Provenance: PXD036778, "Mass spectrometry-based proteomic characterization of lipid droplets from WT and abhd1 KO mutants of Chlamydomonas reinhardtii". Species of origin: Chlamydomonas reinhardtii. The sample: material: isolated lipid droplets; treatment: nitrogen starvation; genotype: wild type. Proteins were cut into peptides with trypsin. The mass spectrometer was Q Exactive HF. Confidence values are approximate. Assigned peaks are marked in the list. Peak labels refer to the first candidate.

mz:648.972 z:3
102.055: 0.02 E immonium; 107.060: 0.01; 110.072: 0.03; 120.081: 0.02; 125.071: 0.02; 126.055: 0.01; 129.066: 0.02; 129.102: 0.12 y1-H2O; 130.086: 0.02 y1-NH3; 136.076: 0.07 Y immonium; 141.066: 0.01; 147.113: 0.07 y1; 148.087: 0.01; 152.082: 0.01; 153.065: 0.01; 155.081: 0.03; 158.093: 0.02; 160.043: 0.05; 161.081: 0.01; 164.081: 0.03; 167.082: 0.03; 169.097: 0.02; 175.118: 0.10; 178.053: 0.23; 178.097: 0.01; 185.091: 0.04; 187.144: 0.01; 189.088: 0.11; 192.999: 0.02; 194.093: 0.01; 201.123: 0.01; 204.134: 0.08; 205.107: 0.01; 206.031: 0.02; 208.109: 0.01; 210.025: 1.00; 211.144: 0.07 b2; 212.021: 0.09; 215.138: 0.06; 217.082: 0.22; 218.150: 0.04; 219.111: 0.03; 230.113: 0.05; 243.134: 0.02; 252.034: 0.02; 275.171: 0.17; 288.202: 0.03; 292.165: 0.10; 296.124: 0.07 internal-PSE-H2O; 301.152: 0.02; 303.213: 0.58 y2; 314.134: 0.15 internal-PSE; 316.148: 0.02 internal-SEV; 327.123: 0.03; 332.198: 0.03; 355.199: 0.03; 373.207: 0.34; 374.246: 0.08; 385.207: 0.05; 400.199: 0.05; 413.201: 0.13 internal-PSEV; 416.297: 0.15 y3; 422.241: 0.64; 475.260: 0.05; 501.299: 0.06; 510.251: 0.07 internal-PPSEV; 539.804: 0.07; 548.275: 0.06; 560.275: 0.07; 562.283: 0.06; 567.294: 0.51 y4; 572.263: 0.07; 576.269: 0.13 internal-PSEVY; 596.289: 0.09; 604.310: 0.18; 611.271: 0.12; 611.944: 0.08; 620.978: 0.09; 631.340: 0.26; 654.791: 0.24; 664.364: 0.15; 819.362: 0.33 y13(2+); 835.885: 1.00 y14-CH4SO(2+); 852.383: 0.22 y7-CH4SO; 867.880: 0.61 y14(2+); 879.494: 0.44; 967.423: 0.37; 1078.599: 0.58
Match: LPPSEVYKDSM(+15.99)DC(+47.98)IRK, 30% or none of these, 70%